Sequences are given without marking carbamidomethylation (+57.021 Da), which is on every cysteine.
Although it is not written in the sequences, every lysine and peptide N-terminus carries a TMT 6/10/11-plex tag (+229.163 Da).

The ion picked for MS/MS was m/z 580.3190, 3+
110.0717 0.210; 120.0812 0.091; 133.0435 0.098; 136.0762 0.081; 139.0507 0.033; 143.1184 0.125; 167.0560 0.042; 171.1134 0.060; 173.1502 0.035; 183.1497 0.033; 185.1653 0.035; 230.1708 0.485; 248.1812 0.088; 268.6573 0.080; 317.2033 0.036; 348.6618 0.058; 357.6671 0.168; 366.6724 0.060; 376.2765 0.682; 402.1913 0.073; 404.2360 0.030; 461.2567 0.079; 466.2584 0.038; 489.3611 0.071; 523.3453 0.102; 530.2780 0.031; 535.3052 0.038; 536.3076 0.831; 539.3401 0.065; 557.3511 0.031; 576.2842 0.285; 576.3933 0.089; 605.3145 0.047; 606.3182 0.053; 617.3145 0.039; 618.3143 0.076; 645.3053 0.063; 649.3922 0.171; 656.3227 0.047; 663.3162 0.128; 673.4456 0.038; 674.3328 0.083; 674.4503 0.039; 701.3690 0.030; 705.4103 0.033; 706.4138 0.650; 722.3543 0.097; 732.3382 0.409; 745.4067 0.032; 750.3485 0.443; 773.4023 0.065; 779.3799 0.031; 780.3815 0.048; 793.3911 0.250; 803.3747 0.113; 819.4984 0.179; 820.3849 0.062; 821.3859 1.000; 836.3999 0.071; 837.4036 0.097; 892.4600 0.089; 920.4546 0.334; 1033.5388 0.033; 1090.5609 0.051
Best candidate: SSGN(deam)SSAVLGLCK
How sure: firm, 99%
Other contenders: nothing close
Modified residues: deamidation on N4; Monoisotopic mass: 1737.9337 Da; Cleavages seen: 12 of 12; Order not shown by the fragments: none
Assigned peaks: immonium C(cam) = 133.04; int. AV-CO = 143.12; int. AV = 171.11; tag ion = 230.17; y2²⁺ = 268.66; b1 = 317.20; y1 = 376.28; b2 = 404.24; b3 = 461.26; y2 = 536.31; b4 = 576.28; b5-H2O = 645.31; y3 = 649.39; b5 = 663.32; y4 = 706.41; a6 = 722.35; b6-H2O = 732.34; b6 = 750.35; a7 = 793.39; b7-H2O = 803.37; y5 = 819.50; b7 = 821.39; a8 = 892.46; b8 = 920.45; b9 = 1033.54; b10 = 1090.56

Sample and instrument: The sample was taken from Mus musculus. Recorded for this sample: strain: C57BL/6J; material: pancreatic islets.